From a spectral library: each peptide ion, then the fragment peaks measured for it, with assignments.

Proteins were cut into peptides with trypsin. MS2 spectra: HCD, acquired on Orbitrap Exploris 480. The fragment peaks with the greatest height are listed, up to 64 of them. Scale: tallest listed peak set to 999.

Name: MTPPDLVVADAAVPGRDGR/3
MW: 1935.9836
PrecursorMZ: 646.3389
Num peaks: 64
102.056 62
104.054 117 imm(M)
110.072 112
116.995 39
120.082 150
129.103 229
136.077 157
143.119 193
147.114 132
157.136 40
160.081 98
169.138 38
171.114 75
173.130 83
185.166 60
187.145 257
199.109 40
201.124 108
205.102 91 a2+
214.156 49
228.136 65
232.143 87 y2+
233.098 47 b2+
261.161 48
398.755 104
434.247 39
449.749 82 y9++
450.257 58
462.235 79
536.624 114 y16+++
537.293 66
556.277 42
564.287 45
568.975 854 y17+++
569.309 999 y17+++ M+1
592.314 140 y12++
619.359 106
619.780 53
624.822 182
625.332 69
629.335 46
637.326 104
637.840 47
640.350 73
641.848 63 y13++
657.345 39 y6+
698.387 112 y14++
729.329 70
734.321 43
737.396 92
737.884 50
746.413 60
755.905 63 y15++
790.098 47
804.441 354 y16++
807.412 53
808.382 68
808.894 62
834.442 48
852.958 228 y17++
859.486 81
859.923 42
903.464 72
1050.519 107
Confidence: confident

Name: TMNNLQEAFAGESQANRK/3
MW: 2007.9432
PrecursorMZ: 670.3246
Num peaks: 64
101.072 69 imm(Q)
104.053 110 imm(M)
120.081 212 imm(F)
129.103 98 y1-H2O+
157.098 720
195.089 147
205.102 806 a2+
229.094 221 internal NN
233.097 252 b2+
246.091 56 internal MN
258.110 57 internal QE
308.171 104
329.148 59 internal QEA
342.179 125 internal NNL
347.140 75 b3+
416.167 41
417.262 58 y3+
444.156 65 b4-NH3+
445.228 72 y8++
461.184 81 b4+
480.748 96 y9++
488.299 109 y4+
529.253 50
554.284 137 y10++
557.250 50 b5-NH3+
574.264 83 b5+
589.804 203 y11++
599.294 45
616.361 63 y5+
645.319 76 y12-H2O++
654.323 254 y12++
659.323 53
664.651 40 precursor-NH3+++
700.343 43
700.838 52
703.389 212 y6+
709.347 148 y13-H2O++
709.844 343 y13-NH3++
718.354 408 y13++
723.343 39
743.394 43
761.360 44
774.896 270 y14++
795.057 43
795.908 231
814.381 43
823.405 47 y15-NH3++
823.908 53 y15-NH3++ M+1
831.921 172 y15++
832.420 298 y7+
852.454 94
871.424 51
872.421 102 y8-NH3+
880.431 213 y16-NH3++
888.944 525 y16++
889.446 999 y8+
894.926 42
908.993 80
960.487 414 y9+
1107.560 238 y10+
1178.595 203 y11+
1307.643 153 y12+
1435.714 83 y13+
1436.699 67
Confidence: confident

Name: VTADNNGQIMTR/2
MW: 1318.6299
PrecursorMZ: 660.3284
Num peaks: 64
101.072 38 imm(Q)
124.396 54
128.108 151
129.103 112
138.092 41
145.098 162 internal TA-CO
147.114 48
154.885 33
155.082 34 internal TA-H2O
155.118 40
159.077 38
169.098 35
173.093 129 internal TA
173.130 526 a2+
175.119 173 y1+
183.114 377 b2-H2O+
201.125 495 b2+
229.095 61 internal NN
230.079 48 internal DN
254.151 221 b3-H2O+
276.169 252 y2+
288.121 81 internal TAD
301.120 45
387.190 83 b4+
402.159 41
407.210 547 y3+
450.209 45
499.182 36
503.261 37
520.294 364 y4+
532.263 53
551.757 57 y10-NH3++
570.257 43
583.216 44
593.284 80
593.766 49
596.793 142
602.278 81 y11-NH3++
602.788 41
610.791 74 y11++
620.833 120
642.321 70
648.354 130 y5+
651.317 103 precursor-H2O++
651.829 65
653.997 67
705.377 702 y6+
723.825 42
800.351 61 b8+
802.393 61 y7-NH3+
819.416 444 y7+
899.405 54
916.437 101 y8-NH3+
933.462 599 y8+
1031.462 105 y9-NH3+
1048.489 822 y9+
1059.454 63
1096.497 44
1102.502 180 y10-NH3+
1119.528 999 y10+
1130.515 67
1186.513 46
1220.579 205 y11+
1230.554 48
Confidence: confident